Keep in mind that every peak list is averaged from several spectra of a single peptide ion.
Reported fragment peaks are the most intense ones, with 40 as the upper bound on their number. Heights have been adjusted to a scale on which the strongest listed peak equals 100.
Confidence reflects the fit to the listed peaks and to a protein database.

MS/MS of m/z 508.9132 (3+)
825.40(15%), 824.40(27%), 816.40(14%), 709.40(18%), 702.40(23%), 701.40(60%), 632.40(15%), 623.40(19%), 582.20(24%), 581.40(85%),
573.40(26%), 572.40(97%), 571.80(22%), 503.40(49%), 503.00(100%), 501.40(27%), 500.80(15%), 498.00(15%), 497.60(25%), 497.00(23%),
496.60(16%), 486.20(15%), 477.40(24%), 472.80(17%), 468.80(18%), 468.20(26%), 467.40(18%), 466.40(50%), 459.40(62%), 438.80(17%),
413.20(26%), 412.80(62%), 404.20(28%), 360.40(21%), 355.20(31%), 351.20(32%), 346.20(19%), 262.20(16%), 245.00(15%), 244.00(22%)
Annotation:
262.20  y2 +DK
466.40  y4 +GF
581.40  y5 +D
709.40  y6 +Q
355.20  y6++
824.40  y7 +D
412.80  y7++
477.40  y8++ +E
360.40  b3 +M[Oxidation]IV
459.40  b4 +V
572.40  b5 +I
701.40  b6 +E
351.20  b6++
816.40  b7 +D
472.80  b8++ +Q
632.40  b11++ +DGF
503.00  precursor-H2O+++
467.40  y4 isotope
573.40  b5 isotope
702.40  b6 isotope
825.40  y7 isotope
Candidate: M[Oxidation]IVVIEDQDGFDK
Match probability: 99%
Lower-ranked matches: none in contention
Chemical formula: C66H105N15O24S; Matched intensity: 66%; Order taken from the database: M1-V3, G10-F11, D12-K13

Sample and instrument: Material from Danio rerio was analysed. Ions fragmented via CID. Fragment tolerance: 0.5 m/z.